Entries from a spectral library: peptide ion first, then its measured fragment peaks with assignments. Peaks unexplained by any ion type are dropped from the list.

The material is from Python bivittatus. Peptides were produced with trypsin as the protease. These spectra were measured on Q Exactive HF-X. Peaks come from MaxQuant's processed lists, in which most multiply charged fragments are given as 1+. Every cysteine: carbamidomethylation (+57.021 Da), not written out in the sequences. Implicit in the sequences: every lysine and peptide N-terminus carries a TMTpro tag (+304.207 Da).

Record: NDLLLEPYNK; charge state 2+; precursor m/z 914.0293
- 305.214 : 13 [whole tag]
- 375.166 : 2 [int PYN]
- 391.262 : 2 [a1]
- 419.257 : 9 [b1]
- 451.320 : 22 [y1]
- 534.285 : 45 [b2]
- 565.363 : 17 [y2]
- 619.373 : 4 [a3]
- 647.368 : 34 [b3]
- 728.427 : 5 [y3]
- 732.458 : 7 [a4]
- 760.453 : 50 [b4]
- 807.469 : 2 [y4-18]
- 808.451 : 4 [y4-17]
- 825.479 : 100 [y4]
- 845.541 : 3 [a5]
- 873.537 : 38 [b5]
- 905.026 : 3 [parent-18^2+]
- 936.511 : 11 [y5-18]
- 954.522 : 17 [y5]
- 974.585 : 5 [a6]
- 985.554 : 2 [b6-17]
- 1002.580 : 61 [b6]
- 1049.587 : 2 [y6-18]
- 1067.606 : 14 [y6]
- 1099.633 : 2 [b7]
- 1180.691 : 7 [y7]
- 1262.697 : 3 [b8]
- 1293.777 : 6 [y8]
- 1376.735 : 3 [b9]
- 1827.056 : 73 [parent]
Confidence: 0.99

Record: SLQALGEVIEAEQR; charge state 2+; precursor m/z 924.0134
- 158.092 : 1 [y1-17]
- 175.119 : 7 [y1]
- 286.151 : 3 [y2-17]
- 303.177 : 13 [y2]
- 305.214 : 4 [whole tag]
- 364.251 : 1 [a1]
- 392.246 : 10 [b1]
- 432.220 : 1 [y3]
- 477.335 : 2 [a2]
- 487.320 : 1 [b2-18]
- 503.257 : 10 [y4]
- 505.330 : 6 [b2]
- 605.394 : 2 [a3]
- 632.300 : 3 [y5]
- 633.389 : 10 [b3]
- 676.431 : 1 [a4]
- 704.426 : 11 [b4]
- 745.383 : 3 [y6]
- 817.510 : 8 [b5]
- 844.451 : 6 [y7]
- 874.531 : 4 [b6]
- 973.496 : 1 [y8]
- 1003.574 : 9 [b7]
- 1030.516 : 10 [y9]
- 1102.643 : 6 [b8]
- 1143.600 : 7 [y10]
- 1214.636 : 9 [y11]
- 1215.729 : 3 [b9]
- 1325.671 : 2 [y12-17]
- 1342.695 : 5 [y12]
- 1344.770 : 3 [b10]
- 1455.779 : 5 [y13]
- 1544.848 : 2 [b12]
- 1847.018 : 100 [parent]
Confidence: 0.99

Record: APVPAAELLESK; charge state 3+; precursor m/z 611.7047
- 141.102 : 4 [int PA-28]
- 169.097 : 12 [int PA]
- 199.181 : 3 [int LL-28]
- 201.087 : 7 [int AE]
- 215.139 : 3 [int EL-28]
- 227.175 : 2 [int LL]
- 240.134 : 16 [int PAA]
- 243.134 : 3 [int EL]
- 272.124 : 1 [int AAE]
- 305.215 : 4 [whole tag]
- 314.171 : 1 [int AEL]
- 348.256 : 1 [a1]
- 369.177 : 31 [int PAAE]
- 376.252 : 17 [b1]
- 451.320 : 21 [y1]
- 473.307 : 3 [b2]
- 482.261 : 2 [int PAAEL]
- 520.342 : 1 [y2-18]
- 538.352 : 36 [y2]
- 544.378 : 8 [a3]
- 565.298 : 1 [int PVPAAE]
- 572.373 : 100 [b3]
- 631.374 : 1 [y9^2+]
- 649.384 : 7 [y3-18]
- 667.395 : 31 [y3]
- 669.425 : 26 [b4]
- 712.468 : 1 [a5]
- 740.462 : 48 [b5]
- 762.469 : 2 [y4-18]
- 780.479 : 15 [y4]
- 811.499 : 33 [b6]
- 893.562 : 2 [y5]
- 912.547 : 1 [a7]
- 940.542 : 10 [b7]
- 1053.626 : 3 [b8]
Confidence: 0.99

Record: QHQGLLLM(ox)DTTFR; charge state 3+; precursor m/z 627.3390
- 110.072 : 53 [imm H]
- 120.081 : 8 [imm F]
- 158.092 : 5 [y1-17]
- 175.119 : 16 [y1]
- 186.087 : 6 [int QG]
- 266.125 : 4 [int HQ]
- 299.171 : 5 [int QGL]
- 305.161 : 4 [y2-17]
- 305.215 : 11 [whole tag]
- 322.188 : 4 [y2]
- 369.205 : 3 [b4-18^2+]
- 405.278 : 7 [a1]
- 423.235 : 4 [y3]
- 433.273 : 50 [b1]
- 524.283 : 31 [y4]
- 542.337 : 24 [a2]
- 570.332 : 53 [b2]
- 639.310 : 13 [y5]
- 670.395 : 9 [a3]
- 698.390 : 43 [b3]
- 722.347 : 26 [y6-64]
- 738.385 : 12 [b4-17]
- 755.412 : 100 [b4]
- 786.345 : 9 [y6]
- 835.432 : 36 [y7-64]
- 840.501 : 37 [a5]
- 851.469 : 6 [b5-17]
- 868.496 : 33 [b5]
- 899.430 : 9 [y7]
- 948.515 : 28 [y8-64]
- 953.586 : 3 [a6]
- 964.553 : 3 [b6-17]
- 981.580 : 10 [b6]
- 1012.515 : 7 [y8]
- 1061.601 : 7 [y9-64]
- 1118.621 : 30 [y10-64]
- 1182.618 : 6 [y10]
- 1246.680 : 5 [y11-64]
Confidence: 0.99

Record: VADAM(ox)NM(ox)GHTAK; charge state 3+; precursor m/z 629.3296
- 110.072 : 100 [imm H]
- 305.214 : 32 [whole tag]
- 371.730 : 16 [y4-18^2+]
- 376.288 : 20 [a1]
- 380.736 : 18 [y4^2+]
- 404.283 : 37 [b1]
- 451.320 : 91 [y1]
- 475.320 : 15 [b2]
- 522.357 : 82 [y2]
- 562.353 : 9 [a3]
- 590.347 : 49 [b3]
- 661.384 : 47 [b4]
- 744.423 : 16 [b5-64]
- 760.460 : 15 [y4]
- 808.419 : 15 [b5]
- 817.485 : 26 [y5]
- 858.467 : 18 [b6-64]
- 1005.495 : 9 [b7-64]
- 1062.521 : 15 [b8-64]
- 1199.579 : 13 [b9-64]
- 1263.578 : 9 [b9]
- 1300.627 : 12 [b10-64]
Confidence: 0.99

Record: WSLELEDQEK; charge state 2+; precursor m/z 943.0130
- 305.214 : 15 [whole tag]
- 451.320 : 24 [y1]
- 463.299 : 10 [a1]
- 491.294 : 18 [b1]
- 560.316 : 2 [b2-18]
- 578.326 : 11 [b2]
- 580.362 : 8 [y2]
- 663.416 : 3 [a3]
- 673.401 : 2 [b3-18]
- 690.411 : 2 [y3-18]
- 691.405 : 10 [b3]
- 708.421 : 17 [y3]
- 792.459 : 2 [a4]
- 820.453 : 21 [b4]
- 823.448 : 12 [y4]
- 933.539 : 10 [b5]
- 934.010 : 3 [parent-18^2+]
- 934.479 : 3 [y5-18]
- 952.492 : 9 [y5]
- 1062.580 : 10 [b6]
- 1065.576 : 10 [y6]
- 1177.607 : 23 [b7]
- 1194.620 : 9 [y7]
- 1305.664 : 5 [b8]
- 1307.703 : 3 [y8]
- 1394.735 : 12 [y9]
- 1434.709 : 8 [b9]
- 1885.019 : 100 [parent]
Confidence: 0.99